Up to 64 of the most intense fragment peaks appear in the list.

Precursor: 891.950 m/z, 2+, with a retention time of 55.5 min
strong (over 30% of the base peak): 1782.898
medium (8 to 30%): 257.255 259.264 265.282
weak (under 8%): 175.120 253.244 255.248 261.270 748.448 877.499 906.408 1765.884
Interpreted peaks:
1782.898,precursor
906.408,y8
175.120,y1
877.499,b5
748.448,b4
Assignment: [TMTpro]-TLTQEPC[Carbamidomethyl]SASQTR [0.90]
Formula: C66[13C]7H124N20[15N]2O27S; Intensity explained: 65%; Bond coverage: 3 of 12; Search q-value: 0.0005; Precursor neutral mass: 1781.885 Da

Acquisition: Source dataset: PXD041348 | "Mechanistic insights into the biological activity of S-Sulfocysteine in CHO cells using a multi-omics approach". This sample is of Cricetulus griseus origin. Recorded for this sample: run type: fraction series; strain: CHO-K1 GS; material: cells; extract: tryptic peptides, high pH reversed-phase fraction; fraction: fraction 2. Digest: trypsin. Tandem mass spectra were obtained on timsTOF Pro.